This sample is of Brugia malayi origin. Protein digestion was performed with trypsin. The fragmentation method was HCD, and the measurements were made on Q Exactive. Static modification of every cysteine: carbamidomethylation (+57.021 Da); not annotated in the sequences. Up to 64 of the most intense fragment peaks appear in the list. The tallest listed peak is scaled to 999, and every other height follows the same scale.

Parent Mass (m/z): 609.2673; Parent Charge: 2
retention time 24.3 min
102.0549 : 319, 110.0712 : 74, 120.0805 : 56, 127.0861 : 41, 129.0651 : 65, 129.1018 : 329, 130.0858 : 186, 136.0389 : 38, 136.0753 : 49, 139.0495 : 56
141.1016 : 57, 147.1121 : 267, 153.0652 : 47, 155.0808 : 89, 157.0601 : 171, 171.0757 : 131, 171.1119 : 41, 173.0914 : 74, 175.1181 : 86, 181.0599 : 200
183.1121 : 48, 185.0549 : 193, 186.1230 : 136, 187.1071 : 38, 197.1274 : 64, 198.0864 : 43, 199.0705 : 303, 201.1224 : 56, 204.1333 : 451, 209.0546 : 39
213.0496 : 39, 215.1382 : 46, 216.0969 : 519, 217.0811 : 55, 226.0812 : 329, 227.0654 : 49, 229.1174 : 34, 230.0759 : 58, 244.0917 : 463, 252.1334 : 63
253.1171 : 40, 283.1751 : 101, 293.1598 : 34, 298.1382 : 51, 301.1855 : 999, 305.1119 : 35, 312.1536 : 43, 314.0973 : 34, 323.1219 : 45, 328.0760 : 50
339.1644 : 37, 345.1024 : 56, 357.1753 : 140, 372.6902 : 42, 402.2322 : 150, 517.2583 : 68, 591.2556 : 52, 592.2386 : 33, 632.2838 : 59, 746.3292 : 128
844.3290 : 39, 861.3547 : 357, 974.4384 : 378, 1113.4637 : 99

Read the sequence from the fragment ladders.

Neutral mass 1216.520 Da (precursor m/z 609.2673, 2+).

y series, reading in from the C-terminus, initial value water plus a proton (19.018):
y1 147.1121: +128.0943 = K
y2 204.1333: +57.0212 = G
y3 301.1855: +97.0522 = P
y4 402.2322: +101.0467 = T
y5 517.2583: +115.0261 = D
y6 632.2838: +115.0255 = D
y7 746.3292: +114.0454 = N
y8 861.3547: +115.0255 = D
y9 974.4384: +113.0837 = L/I
Between the last y ion and the whole peptide (MH+): 243.09 = maybe D + Q, or E + N, or G + W; order not shown

The b series goes from the N-terminus, and its starting value is a proton (1.007):
b2 244.0917: +243.0844 = maybe D + Q, or E + N, or G + W; order not shown
b3 357.1753: +113.0836 = L/I

What the steps support is <243.0844>LDNDDTPGK; they leave the rest open. L = Leu or Ile.

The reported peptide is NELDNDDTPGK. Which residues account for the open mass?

243.0844 Da is NE, whose residues add up to 243.086.
Total: 1216.521 Da calculated, 1216.520 Da from the precursor.

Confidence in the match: near certain
Peak annotations:
mz,ion
102.0549,immonium E
127.0861,internal PG-28
129.1018,y1-18
130.0858,y1-17
147.1121,y1
155.0808,internal PG
186.1230,y2-18
187.1071,y2-17
199.0705,internal DT-18
201.1224,internal LD-28
204.1333,y2
216.0969,a2
217.0811,internal DT
226.0812,b2-18
227.0654,b2-17
229.1174,internal LD
230.0759,internal DN
244.0917,b2
283.1751,y3-18
301.1855,y3
339.1644,b3-18
345.1024,internal DND
357.1753,b3
402.2322,y4
517.2583,y5
632.2838,y6
746.3292,y7
844.3290,y8-17
861.3547,y8
974.4384,y9